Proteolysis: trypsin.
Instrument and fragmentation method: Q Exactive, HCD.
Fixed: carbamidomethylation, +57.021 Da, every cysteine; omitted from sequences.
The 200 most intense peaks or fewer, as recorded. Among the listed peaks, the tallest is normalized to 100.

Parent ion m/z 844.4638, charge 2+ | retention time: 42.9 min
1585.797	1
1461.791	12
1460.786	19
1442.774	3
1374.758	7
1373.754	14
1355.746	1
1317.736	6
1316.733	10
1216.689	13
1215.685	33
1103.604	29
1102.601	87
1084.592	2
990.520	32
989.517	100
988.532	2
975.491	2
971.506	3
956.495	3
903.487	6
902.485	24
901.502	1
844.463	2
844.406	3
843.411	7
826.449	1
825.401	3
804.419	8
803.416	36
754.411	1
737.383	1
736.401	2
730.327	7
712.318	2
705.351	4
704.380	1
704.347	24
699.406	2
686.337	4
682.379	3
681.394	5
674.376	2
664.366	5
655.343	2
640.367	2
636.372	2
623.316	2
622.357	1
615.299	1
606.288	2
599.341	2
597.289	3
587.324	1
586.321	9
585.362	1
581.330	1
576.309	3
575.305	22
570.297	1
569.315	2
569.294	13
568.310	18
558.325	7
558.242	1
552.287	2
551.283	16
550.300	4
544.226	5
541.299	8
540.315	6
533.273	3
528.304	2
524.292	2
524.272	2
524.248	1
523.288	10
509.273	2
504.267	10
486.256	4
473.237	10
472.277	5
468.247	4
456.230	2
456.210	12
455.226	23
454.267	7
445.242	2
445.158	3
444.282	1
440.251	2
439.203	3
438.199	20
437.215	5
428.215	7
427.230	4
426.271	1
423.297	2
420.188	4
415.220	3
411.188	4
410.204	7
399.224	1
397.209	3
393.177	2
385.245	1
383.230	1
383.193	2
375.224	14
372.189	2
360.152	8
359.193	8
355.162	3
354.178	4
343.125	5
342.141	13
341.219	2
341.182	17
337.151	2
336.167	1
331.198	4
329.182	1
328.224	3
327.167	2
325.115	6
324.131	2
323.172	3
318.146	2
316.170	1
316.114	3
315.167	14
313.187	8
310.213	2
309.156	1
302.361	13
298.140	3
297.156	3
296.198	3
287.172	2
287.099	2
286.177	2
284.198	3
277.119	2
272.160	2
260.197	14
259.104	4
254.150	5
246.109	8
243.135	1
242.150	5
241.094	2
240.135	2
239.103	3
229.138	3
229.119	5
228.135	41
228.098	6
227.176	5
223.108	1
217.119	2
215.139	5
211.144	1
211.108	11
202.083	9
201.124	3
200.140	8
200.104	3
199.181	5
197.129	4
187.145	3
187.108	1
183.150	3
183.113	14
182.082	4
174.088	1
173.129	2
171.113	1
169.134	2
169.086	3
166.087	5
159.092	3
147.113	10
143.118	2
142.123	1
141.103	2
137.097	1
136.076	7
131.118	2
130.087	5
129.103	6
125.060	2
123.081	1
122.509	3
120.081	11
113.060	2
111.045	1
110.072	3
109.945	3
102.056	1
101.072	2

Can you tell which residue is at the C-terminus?
K = lysine.

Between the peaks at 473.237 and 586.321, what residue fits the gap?
The residue matching the gap of 113.084 is leucine or isoleucine (L/I), residue mass 113.084.

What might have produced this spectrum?
LNSGTIISVVQ[+0.9840]AEDLK
Assignment confidence: very strong, 99%

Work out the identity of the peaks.
ion	m/z
imm E	102.06
y1-18	129.10
y1-17	130.09
y1	147.11
int(IS-28)	173.13
int(NS-28)	174.09
int(IS-18)	183.11
int(SV)	187.11
int(TI-28)	187.15
int(TI-18)	197.13
int(II-28)	199.18
a2	200.14
int(IS)	201.12
int(NS)	202.08
b2-17	211.11
int(TI)	215.14
int(II)	227.18
int(SGT-18)	228.10
b2	228.14
int(VQ[+0.9840])	229.12
b2+i	229.14
int(NSG-18)	241.09
int(SGT)	246.11
int(GTI-18)	254.15
int(NSG)	259.10
y2	260.20
int(GTI)	272.16
int(SVV)	286.18
a3	287.17
b3-18	297.16
b3-17	298.14
int(TII-18)	310.21
b3	315.17
int(AED)	316.11
b3+i	316.17
int(TII)	328.22
b4-18	354.18
b4-17	355.16
int(SGTI)	359.19
int(NSGT)	360.15
b4	372.19
y3	375.22
int(GTII)	385.25
int(VVQ[+0.9840]A)	399.22
int(SVVQ[+0.9840])	415.22
int(Q[+0.9840]AED)	445.16
a5	445.24
b5-18	455.23
b5-17	456.21
b5-18+i	456.23
b5	473.24
y4-18	486.26
y4	504.27
a6	558.33
b6-18	568.31
b6-17	569.29
b6-18+i	569.32
b6-17+i	570.30
y5	575.31
y5+i	576.31
b6	586.32
b6+i	587.32
y11-18^2	599.34
b7-18	681.39
b7-17	682.38
y6-18	686.34
b7	699.41
y6	704.35
y6+i	705.35
y7	803.42
y7+i	804.42
p^2	844.46
y8	902.49
y8+i	903.49
y9-18	971.51
y9	989.52
y9+i	990.52
y10-18	1084.59
y10	1102.60
y10+i	1103.60
y11	1215.69
y11+i	1216.69
y12	1316.73
y12+i	1317.74
y13-18	1355.75
y13	1373.75
y13+i	1374.76
y14-18	1442.77
y14	1460.79
y14+i	1461.79

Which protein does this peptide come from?
Uncharacterized protein (C3928_07205, A0A0C9MJM3), residues 91 to 106.

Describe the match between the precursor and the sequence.
We calculate m/z 844.4593, so the error is +5.4 ppm.